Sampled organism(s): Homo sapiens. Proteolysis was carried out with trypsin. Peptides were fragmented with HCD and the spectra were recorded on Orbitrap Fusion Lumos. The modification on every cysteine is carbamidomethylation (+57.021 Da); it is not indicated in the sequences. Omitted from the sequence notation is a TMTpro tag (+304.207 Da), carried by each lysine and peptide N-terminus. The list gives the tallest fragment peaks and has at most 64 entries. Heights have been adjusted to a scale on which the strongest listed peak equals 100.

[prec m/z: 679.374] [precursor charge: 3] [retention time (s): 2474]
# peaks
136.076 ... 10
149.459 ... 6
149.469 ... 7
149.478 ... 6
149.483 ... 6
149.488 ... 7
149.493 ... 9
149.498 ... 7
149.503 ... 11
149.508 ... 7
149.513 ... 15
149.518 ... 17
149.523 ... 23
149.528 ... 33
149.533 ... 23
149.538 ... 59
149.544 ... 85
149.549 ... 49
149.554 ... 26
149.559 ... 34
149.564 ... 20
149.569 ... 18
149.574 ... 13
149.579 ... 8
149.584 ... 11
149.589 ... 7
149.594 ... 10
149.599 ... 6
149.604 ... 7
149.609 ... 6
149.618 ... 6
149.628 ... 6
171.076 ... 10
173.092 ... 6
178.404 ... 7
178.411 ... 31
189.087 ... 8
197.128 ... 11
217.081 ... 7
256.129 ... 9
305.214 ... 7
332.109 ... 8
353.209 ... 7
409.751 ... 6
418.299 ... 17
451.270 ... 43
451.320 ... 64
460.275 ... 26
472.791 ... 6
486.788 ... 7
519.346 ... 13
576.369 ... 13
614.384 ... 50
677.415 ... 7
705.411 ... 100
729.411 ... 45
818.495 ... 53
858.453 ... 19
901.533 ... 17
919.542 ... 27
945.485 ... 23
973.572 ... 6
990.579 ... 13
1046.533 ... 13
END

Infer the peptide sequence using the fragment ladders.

Taking the precursor at m/z 679.374 with its charge of 3+, we get a neutral mass of 2035.100 Da.

For the y series, read from the C-terminus and start from water plus a proton (19.018):
y1 451.320: +432.302 = K(+304.21)
y2 614.384: +163.064 = Y
y3 729.411: +115.027 = D
y4 858.453: +129.042 = E
y5 945.485: +87.032 = S
y6 1046.533: +101.048 = T
From: last y ion; to: whole peptide (MH+); difference: 989.57 = residues not identified by this step

Reading from the N-terminal end, the b series starts at a proton (1.007):
b1 418.299: +417.292 = L/I with the terminal +304.21
b2 519.346: +101.047 = T
b3 576.369: +57.023 = G
b4 705.411: +129.042 = E
b5 818.495: +113.084 = L/I
b6 919.542: +101.047 = T
b7 990.579: +71.037 = A

The matching peptide is LTGELTATSEDYK; 2035.097 Da is its calculated mass. The ladders do not distinguish L from I.

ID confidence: almost certain
Labelled peaks:
136.076: imm Y
305.214: tag ion
332.109: int(SED)
418.299: b1
451.320: y1
519.346: b2
576.369: b3
614.384: y2
677.415: a4
705.411: b4
729.411: y3
818.495: b5
858.453: y4
901.533: b6-H2O
919.542: b6
945.485: y5
990.579: b7
1046.533: y6